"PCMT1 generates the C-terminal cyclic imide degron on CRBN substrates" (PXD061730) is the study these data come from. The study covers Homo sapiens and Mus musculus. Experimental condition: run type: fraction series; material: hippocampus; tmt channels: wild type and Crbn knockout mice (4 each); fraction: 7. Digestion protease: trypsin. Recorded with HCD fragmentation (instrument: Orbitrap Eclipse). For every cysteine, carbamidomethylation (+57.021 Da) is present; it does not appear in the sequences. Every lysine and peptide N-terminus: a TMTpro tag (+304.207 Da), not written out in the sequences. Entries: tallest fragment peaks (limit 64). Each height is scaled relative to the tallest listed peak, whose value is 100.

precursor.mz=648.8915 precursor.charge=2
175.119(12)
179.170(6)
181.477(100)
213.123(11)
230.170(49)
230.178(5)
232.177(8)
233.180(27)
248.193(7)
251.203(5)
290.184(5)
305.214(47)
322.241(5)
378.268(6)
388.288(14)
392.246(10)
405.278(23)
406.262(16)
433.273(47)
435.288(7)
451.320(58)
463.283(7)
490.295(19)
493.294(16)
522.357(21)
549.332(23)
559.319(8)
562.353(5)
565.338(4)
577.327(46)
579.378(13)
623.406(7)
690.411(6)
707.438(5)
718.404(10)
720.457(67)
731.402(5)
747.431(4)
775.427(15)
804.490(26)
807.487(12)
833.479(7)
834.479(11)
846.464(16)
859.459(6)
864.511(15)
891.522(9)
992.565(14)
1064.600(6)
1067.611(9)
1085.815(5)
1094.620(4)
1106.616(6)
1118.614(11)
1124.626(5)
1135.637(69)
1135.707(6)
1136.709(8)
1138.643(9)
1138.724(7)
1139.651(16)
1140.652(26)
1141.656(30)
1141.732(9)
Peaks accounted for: y1 +K (451.320), y2 +A (522.357), y3 +T (623.406), y4 +P (720.457), y5 +S (807.487), y6 +G (864.511), b1 +Q (433.273), b2 +G (490.295), b3 +S (577.327), b5 +PT (775.427), b6 +A (846.464), b3-H2O (559.319), a1 (405.278), a3 (549.332), a5 (747.431), cleaved tag (305.214)
Interpretation: QGSPTAK
Confidence: 0.99
Formula: C44[13C]14H99N11[15N]4O17
Theoretical neutral mass: 1295.7694 Da
Bonds covered: 6 of 6
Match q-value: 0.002
Neutral mass: 1295.768 Da
Order taken from the database: none